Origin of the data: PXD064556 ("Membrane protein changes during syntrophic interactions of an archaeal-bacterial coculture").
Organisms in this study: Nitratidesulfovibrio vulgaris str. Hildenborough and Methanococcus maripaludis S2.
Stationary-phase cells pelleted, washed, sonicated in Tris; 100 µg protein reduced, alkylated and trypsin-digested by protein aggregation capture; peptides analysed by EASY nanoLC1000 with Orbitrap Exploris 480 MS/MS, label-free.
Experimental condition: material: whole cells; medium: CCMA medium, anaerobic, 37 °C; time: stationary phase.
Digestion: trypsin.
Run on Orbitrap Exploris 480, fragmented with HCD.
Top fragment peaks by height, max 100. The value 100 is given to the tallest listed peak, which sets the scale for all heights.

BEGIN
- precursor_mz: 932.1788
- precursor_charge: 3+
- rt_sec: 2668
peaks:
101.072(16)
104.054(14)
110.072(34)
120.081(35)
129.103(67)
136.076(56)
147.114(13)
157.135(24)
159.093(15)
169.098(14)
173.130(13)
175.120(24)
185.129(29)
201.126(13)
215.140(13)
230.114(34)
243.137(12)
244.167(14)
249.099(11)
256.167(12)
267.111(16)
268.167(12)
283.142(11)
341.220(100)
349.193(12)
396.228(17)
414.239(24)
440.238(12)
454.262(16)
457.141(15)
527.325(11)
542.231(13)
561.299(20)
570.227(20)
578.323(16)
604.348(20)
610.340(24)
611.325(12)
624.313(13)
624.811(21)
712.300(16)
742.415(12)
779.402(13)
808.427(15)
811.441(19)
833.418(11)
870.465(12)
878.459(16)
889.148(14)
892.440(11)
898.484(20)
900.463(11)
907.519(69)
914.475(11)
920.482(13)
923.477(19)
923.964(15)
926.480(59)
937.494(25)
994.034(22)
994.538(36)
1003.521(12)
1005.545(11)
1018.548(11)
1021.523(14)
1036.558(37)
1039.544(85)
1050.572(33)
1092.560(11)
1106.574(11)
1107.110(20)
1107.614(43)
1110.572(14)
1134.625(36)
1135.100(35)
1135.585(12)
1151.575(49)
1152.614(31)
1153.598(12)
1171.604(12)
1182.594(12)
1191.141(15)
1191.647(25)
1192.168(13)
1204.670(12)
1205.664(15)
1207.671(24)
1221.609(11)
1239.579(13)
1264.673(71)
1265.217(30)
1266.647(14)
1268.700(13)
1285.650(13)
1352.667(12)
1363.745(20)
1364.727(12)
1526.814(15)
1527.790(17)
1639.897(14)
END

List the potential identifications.
LATQIGSNLTGVLYVLDEPSIGLHQR
Estimated probability: 99%

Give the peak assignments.
101.072 (immonium Q); 110.072 (immonium H); 136.076 (immonium Y); 157.135 (a2); 175.120 (y1); 185.129 (b2); 268.167 (b3-H2O); 396.228 (b4-H2O); 414.239 (b4); 440.238 (y3); 454.262 (y8(2+)); 527.325 (b5); 610.340 (y5); 624.313 (y11-NH3(2+)); 811.441 (y14-H2O(2+)); 898.484 (b9); 907.519 (y8); 1005.545 (y18(2+)); 1018.548 (y9-H2O); 1036.558 (y9); 1039.544 (b11-NH3); 1134.625 (y21(2+)); 1151.575 (y10); 1191.141 (y22(2+)); 1191.647 (y22(2+) isotope); 1264.673 (y11); 1268.700 (b13); 1363.745 (y12); 1526.814 (y13); 1639.897 (y14)